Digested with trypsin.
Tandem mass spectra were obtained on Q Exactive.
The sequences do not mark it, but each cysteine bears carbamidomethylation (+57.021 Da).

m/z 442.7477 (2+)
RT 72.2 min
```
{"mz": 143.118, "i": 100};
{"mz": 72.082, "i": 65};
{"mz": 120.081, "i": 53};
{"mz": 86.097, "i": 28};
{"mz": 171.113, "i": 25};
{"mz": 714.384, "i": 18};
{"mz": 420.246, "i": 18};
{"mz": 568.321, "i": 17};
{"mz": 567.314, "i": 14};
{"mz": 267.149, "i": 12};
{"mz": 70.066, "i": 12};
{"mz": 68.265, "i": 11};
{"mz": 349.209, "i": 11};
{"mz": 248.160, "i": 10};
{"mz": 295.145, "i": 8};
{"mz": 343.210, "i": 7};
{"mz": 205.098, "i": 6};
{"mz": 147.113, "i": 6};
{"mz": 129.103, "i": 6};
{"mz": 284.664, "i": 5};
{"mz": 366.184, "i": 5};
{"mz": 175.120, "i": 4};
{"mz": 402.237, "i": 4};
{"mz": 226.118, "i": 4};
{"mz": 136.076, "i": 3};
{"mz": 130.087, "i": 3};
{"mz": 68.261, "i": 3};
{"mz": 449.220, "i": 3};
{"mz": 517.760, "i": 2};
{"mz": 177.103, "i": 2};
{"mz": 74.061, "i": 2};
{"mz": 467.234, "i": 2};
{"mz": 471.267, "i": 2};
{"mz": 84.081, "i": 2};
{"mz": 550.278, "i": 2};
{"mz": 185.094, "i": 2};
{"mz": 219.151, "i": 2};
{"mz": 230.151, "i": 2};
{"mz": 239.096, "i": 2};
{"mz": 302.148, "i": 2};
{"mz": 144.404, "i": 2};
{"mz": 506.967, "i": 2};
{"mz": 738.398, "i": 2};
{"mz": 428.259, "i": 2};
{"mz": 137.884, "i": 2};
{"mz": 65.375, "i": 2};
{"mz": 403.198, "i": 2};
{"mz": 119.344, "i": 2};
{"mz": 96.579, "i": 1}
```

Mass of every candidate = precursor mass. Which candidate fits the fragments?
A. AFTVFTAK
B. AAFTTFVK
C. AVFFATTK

Chosen: C (AVFFATTK).

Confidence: 0.99
Peaks accounted for: 143.118 a2+; 72.082 imm(V); 120.081 imm(F); 171.113 b2+; 714.384 y6+; 420.246 y4+; 567.314 y5+; 267.149 int. FF-CO; 349.209 y3+; 248.160 y2+; 295.145 int. FF; 147.113 y1+; 129.103 y1-H2O+; 366.184 int. FFA; 402.237 y4-H2O+; 130.087 y1-NH3+; 74.061 imm(T); 84.081 imm(K-NH3); 230.151 y2-H2O+